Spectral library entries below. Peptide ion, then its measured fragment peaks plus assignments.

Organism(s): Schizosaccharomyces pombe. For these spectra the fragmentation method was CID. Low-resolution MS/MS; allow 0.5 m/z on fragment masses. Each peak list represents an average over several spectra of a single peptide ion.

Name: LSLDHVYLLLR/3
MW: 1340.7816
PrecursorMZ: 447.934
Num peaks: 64
173.10 4 a2
201.10 7 b2
258.10 1
288.20 4 y2
297.20 1
301.30 3
307.00 1
319.20 3
324.20 1
329.10 2
333.20 1
342.20 1
343.10 3
344.00 4
357.20 1
381.30 1
388.80 2 y6++
389.20 2
391.10 2
392.20 1
401.20 11 y3
402.40 2 y3 iso1
403.30 1
404.30 1
405.80 2
411.30 3 b4-H2O
412.20 2
412.80 1
414.80 2 b7++
427.20 6
429.10 11 b4
430.10 9
431.10 21
432.10 8
436.40 4
438.40 5
439.00 3
457.50 6 y7++
458.40 2
462.50 1
471.60 2
505.80 1
514.60 15 y4 or y8++
515.40 6
532.20 2
548.30 1
553.70 1
562.40 8 y9-H2O++
563.10 3
566.30 3 b5
571.60 100 y9++
572.40 3
606.20 6
611.10 2
615.10 73 y10++
616.00 5
620.10 35
620.90 3
665.40 1
677.50 8 y5
678.50 3 y5 iso1
776.50 2
828.40 2
941.40 1
Match confidence: 99%

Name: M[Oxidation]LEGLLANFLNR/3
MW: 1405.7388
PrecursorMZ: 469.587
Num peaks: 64
223.10 6
253.20 12
267.20 14
275.20 7 y4++
281.20 12
283.20 8
289.20 22 y2
295.20 7
297.20 13
311.10 9
323.30 5
325.30 5
332.30 16 y5++
337.20 14 b6++
338.60 6
351.10 7
352.60 5
359.50 10
367.70 10 y6++
372.70 25 b7++
373.40 5
379.30 6
383.10 19
397.40 6
401.00 7
402.30 45 y3
403.30 7 y3 iso1
405.00 6
407.20 8
408.50 6
409.10 7
410.00 5
415.30 7
423.10 6
424.10 17
425.20 9
429.70 12 b8++
433.20 10
434.40 8
439.00 7
441.50 6
442.50 10
448.90 12
451.20 100
452.30 37
453.10 10
458.00 19
461.40 12
489.20 10
503.30 57 b9++
537.20 6
549.40 17 y4
551.40 18
559.90 21 b10++
560.30 33 b5
582.50 7
616.80 9 b11++
646.40 11 y5-NH3
663.40 20 y5
673.30 28 b6
717.40 14
744.20 13
745.40 5
858.40 12 b8
Match confidence: 99%